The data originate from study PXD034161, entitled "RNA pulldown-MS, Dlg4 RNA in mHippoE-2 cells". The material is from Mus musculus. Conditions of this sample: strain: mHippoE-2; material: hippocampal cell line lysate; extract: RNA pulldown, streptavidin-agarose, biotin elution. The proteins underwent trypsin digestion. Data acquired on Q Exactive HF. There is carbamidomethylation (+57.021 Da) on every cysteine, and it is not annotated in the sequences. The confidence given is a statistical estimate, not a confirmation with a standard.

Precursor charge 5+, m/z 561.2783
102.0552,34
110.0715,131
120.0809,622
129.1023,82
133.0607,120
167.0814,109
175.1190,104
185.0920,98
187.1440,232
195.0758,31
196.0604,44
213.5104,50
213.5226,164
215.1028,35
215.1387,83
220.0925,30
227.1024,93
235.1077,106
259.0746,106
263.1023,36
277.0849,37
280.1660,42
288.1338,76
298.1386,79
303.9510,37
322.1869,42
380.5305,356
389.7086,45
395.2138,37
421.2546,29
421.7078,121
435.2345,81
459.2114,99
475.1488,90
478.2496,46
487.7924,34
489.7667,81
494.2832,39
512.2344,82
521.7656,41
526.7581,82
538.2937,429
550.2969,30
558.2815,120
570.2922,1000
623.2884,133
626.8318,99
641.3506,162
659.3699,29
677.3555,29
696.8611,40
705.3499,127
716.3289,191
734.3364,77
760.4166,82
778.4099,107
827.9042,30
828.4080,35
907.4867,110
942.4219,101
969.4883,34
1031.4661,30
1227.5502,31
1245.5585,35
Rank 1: EM[Oxidation]SEKLPEAVDFGTLPSLHFVHM[Oxidation]R [secure]
PTMs: oxidation on M2 and oxidation on M23
Calculated mass: 2801.3517 Da
Precursor mass error: +1.2 ppm
Intensity explained: 83%
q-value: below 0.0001
Neutral mass: 2801.355 Da
Order not shown by the fragments: E1-M2, S3-L6, P7-A9, V10-D11, F12-G13, H22-M23
Explained peaks:
102.0552,34 [a1]
110.0715,131 [imm H]
120.0809,622 [imm F]
129.1023,82 [?]
133.0607,120 [?]
167.0814,109 [internal PS-H2O]
175.1190,104 [y1]
185.0920,98 [internal PS]
187.1440,232 [internal TL-CO]
195.0758,31 [?]
196.0604,44 [?]
213.5104,50 [?]
213.5226,164 [?]
215.1028,35 [internal VD]
215.1387,83 [internal TL]
220.0925,30 [?]
227.1024,93 [internal PE]
235.1077,106 [internal DF-CO]
259.0746,106 [b2-H2O]
263.1023,36 [internal DF]
277.0849,37 [b2]
280.1660,42 [?]
288.1338,76 [?]
298.1386,79 [internal PEA]
303.9510,37 [?]
322.1869,42 [?]
380.5305,356 [y9(3+)]
389.7086,45 [y6-CH4SO(2+)]
395.2138,37 [y3-CH4SO]
421.2546,29 [?]
421.7078,121 [y6(2+)]
435.2345,81 [internal PSLH]
459.2114,99 [y3]
475.1488,90 [b4-H2O]
478.2496,46 [y7(2+)]
487.7924,34 [?]
489.7667,81 [y8-CH4SO(2+)]
494.2832,39 [y4-CH4SO]
512.2344,82 [internal PEAVD]
521.7656,41 [y8(2+)]
526.7581,82 [?]
538.2937,429 [y9-CH4SO(2+)]
550.2969,30 [?]
558.2815,120 [y4]
570.2922,1000 [y9(2+)]
623.2884,133 [b11(2+)]
626.8318,99 [y10(2+)]
641.3506,162 [y5-CH4SO]
659.3699,29 [?]
677.3555,29 [y11(2+)]
696.8611,40 [y12-H2O(2+)]
705.3499,127 [y5]
716.3289,191 [b6-H2O]
734.3364,77 [b6]
760.4166,82 [?]
778.4099,107 [y6-CH4SO]
827.9042,30 [y14-H2O(2+)]
828.4080,35 [y14-NH3(2+)]
907.4867,110 [?]
942.4219,101 [b8-H2O]
969.4883,34 [?]
1031.4661,30 [b9]
1227.5502,31 [b11-H2O]
1245.5585,35 [b11]